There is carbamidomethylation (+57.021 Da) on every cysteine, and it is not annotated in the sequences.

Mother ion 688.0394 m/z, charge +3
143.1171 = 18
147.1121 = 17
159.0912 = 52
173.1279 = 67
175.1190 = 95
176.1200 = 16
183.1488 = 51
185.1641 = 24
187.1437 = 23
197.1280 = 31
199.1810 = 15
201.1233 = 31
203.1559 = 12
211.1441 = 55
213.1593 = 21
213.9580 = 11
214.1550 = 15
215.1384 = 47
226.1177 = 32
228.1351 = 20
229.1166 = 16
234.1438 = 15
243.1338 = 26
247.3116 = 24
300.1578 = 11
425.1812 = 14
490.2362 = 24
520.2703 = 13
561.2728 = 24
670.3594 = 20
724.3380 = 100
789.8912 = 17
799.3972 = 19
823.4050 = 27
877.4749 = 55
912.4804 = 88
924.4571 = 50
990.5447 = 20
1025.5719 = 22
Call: LPPQYALELLTVYAWER (prob. 99%)
Modifications: none; Error: +1.4 ppm; Intensity explained: 71%; Backbone bonds with an ion: 10 of 16; From protein: 2'-5'-oligoadenylate synthase 1 (OAS1, P00973); Organism: Homo sapiens; Observed mass: 2061.096 Da
Matched peaks:
ion	m/z
y5	724.3380
y1	175.1190
b8	912.4804
int(TV-28)	173.1279
b2	211.1441
immonium W	159.0912
a2	183.1488
y7	924.4571
int(LT)	215.1384
int(PQ)	226.1177
int(LT-18)	197.1280
int(TV)	201.1233
y6	823.4050
int(LE)	243.1338
y3	490.2362
y4	561.2728
int(LT-28)	187.1437
b9	1025.5719
b6	670.3594
y1 isotope	176.1200

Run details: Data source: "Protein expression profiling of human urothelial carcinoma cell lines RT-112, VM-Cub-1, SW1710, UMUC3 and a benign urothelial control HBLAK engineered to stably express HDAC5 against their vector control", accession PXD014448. Biological source: Homo sapiens. Enzyme used for proteolysis: trypsin. Instrument and fragmentation method: Q Exactive, HCD.